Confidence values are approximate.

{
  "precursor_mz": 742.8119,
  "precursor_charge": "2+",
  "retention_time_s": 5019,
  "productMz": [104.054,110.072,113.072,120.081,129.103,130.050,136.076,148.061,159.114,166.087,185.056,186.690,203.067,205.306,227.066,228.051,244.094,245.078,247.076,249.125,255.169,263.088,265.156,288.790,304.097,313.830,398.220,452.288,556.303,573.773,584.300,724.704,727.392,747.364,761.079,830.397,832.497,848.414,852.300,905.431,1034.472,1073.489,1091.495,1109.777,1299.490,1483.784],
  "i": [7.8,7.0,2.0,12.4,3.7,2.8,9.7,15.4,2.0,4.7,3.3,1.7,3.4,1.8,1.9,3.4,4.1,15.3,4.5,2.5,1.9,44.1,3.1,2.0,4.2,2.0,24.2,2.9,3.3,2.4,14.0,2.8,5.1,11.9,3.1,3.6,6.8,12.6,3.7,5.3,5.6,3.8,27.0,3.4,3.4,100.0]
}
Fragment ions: immonium M (104.054); immonium H (110.072); immonium F (120.081); y1-H2O (130.050); immonium Y (136.076); y1 (148.061); GEG internal (244.094); y2-H2O (245.078); MD internal (247.076); y2 (263.088); GMD internal (304.097); b3 (398.220); a4 (556.303); b4 (584.300); b5 (747.364); b6-H2O (830.397); b6 (848.414); b7 (905.431); b8 (1034.472); b9-H2O (1073.489); b9 (1091.495)
First choice: FLHWYTGEGMDE (prob. 0.99)
Modified residues: none; Formula: C68H89N15O21S; Theoretical neutral mass: 1483.6078 Da; Error: +1.0 ppm; Explained intensity: 58%; Cleavages seen: 9 of 11; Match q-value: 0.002; Precursor neutral mass: 1483.609 Da

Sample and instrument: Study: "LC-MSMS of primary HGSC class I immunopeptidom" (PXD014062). The analysed material came from Homo sapiens. Note that the peptides were measured with no protease digestion. Run on Q Exactive HF.